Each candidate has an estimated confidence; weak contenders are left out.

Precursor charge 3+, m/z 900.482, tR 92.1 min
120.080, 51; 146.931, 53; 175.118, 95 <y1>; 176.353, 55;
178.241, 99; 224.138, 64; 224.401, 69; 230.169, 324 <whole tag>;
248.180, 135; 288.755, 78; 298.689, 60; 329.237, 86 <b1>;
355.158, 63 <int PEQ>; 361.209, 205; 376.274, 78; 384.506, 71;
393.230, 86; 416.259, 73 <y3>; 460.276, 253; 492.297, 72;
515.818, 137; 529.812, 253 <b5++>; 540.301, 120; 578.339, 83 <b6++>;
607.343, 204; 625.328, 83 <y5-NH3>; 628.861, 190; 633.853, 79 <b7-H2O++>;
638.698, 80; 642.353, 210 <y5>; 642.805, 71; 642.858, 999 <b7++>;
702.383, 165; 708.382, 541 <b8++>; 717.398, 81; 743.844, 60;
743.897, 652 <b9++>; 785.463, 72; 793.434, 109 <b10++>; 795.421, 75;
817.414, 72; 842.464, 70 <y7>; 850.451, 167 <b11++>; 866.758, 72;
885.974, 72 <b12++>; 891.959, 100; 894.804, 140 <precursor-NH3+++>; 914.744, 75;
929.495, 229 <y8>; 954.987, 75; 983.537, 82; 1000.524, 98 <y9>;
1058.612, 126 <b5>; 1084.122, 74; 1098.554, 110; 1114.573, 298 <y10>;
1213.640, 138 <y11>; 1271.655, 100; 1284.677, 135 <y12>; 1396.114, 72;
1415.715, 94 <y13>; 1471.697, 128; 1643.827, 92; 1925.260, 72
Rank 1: [+229.1629]-VK[+229.1629]EENPEMAVNASSIPEQIR, high
PTMs: a TMT 6/10/11-plex tag on the N-terminus and a TMT 6/10/11-plex tag on K2; Chemical formula: C110[13C]8H197N29[15N]2O38S; Calculated mass: 2698.4366 Da; Explained intensity: 58%; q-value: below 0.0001; Protein: non-specific serine/threonine protein kinase (STK39, A0ABI7Z1A7); Protein positions: 407-426; Taxon: Felis catus; Order not shown by the fragments: K2-N5, S14-I15, P16-E17, Q18-I19

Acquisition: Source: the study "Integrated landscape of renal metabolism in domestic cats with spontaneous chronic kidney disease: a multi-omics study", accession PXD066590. The sample analysed here came from Felis catus. Protease for the digest: trypsin. Measurements were performed with Orbitrap Fusion Lumos as the instrument.